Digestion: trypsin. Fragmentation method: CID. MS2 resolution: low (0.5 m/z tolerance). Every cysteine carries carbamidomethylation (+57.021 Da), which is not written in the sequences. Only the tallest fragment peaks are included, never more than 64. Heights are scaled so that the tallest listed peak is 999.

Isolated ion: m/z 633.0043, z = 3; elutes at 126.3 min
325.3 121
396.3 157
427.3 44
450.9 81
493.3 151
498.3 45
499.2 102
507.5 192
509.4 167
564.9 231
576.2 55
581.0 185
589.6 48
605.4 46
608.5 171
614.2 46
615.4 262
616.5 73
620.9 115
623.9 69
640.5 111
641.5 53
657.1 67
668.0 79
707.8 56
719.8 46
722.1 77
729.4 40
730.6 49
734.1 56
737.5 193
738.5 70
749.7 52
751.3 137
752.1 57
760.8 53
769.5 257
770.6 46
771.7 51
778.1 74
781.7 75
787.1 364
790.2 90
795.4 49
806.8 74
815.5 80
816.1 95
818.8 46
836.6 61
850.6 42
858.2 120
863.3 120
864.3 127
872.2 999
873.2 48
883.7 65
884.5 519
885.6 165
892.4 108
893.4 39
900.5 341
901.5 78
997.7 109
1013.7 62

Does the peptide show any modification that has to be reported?
Yes, the following: a heavy SILAC label on K3 and a heavy SILAC label on K17.

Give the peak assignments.
325.3: y3 +GIK[Label:13C(6)15N(2)]
396.3: y4 +A
509.4: y5 +I
640.5: y6 +M
769.5: y7 +E
884.5: y8 +D
997.7: y9 +L
581.0: y10++ +Y
608.5: b6
737.5: b7 +E
900.5: b8 +Y
450.9: b8++
1013.7: b9 +L
507.5: b9++
564.9: b10++ +D
787.1: b14++
815.5: b15++ +G
872.2: b16++ +I
641.5: y6 M+1
738.5: b7 M+1
770.6: y7 M+1
885.6: y8 M+1
901.5: b8 M+1

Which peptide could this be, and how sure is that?
AGK[Label:13C(6)15N(2)]TEIEYLDEMIAGIK[Label:13C(6)15N(2)]
ID confidence: high

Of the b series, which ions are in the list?
b6, b7, b8, b9, b10, b14, b15 and b16.

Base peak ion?
Ion b16++ is the peak at m/z 872.2: the first 16 residues (AGKTEIEYLDEMIAGI), charge 2+.

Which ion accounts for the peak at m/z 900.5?
The ion observed at m/z 900.5 is b8. It represents the first 8 residues (AGKTEIEY), charge 1+.